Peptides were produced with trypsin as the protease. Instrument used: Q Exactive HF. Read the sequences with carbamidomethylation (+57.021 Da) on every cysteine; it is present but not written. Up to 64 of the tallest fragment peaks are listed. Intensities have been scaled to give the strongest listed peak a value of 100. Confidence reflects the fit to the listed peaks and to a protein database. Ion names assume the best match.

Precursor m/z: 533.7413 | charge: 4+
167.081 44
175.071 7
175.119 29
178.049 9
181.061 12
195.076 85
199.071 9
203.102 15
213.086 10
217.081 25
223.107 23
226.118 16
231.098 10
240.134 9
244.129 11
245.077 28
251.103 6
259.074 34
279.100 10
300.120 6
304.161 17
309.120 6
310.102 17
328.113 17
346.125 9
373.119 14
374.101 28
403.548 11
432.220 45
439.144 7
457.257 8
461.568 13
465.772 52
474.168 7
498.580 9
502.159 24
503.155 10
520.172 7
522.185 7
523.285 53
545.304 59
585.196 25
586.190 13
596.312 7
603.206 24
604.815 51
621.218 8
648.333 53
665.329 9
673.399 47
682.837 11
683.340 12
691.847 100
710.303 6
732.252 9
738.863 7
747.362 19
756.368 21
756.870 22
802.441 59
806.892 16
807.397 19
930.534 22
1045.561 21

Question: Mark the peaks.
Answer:
175.119	y1 +R
304.161	y2 +E
432.220	y3 +Q
545.304	y4 +L
673.399	y5 +K
802.441	y6 +E
930.534	y7 +K
465.772	y7^2
1045.561	y8 +D
523.285	y8^2
604.815	y9^2 +Y
403.548	y9^3
648.333	y10^2 +S
691.847	y11^2 +S
461.568	y11^3
457.257	y7-NH3^2
682.837	y11-H2O^2
683.340	y11-NH3^2
259.074	b2-NH3
732.252	b6-H2O
175.071	int SS
199.071	int TD-H2O
203.102	int ET-CO
213.086	int ET-H2O
217.081	int TD
223.107	int SY-CO
231.098	int ET
244.129	int DK
251.103	int SY
279.100	int YD
328.113	int ETD-H2O
346.125	int ETD

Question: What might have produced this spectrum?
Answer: QM[+15.9949]EETDSSYDKEKLQER (prob. 0.99)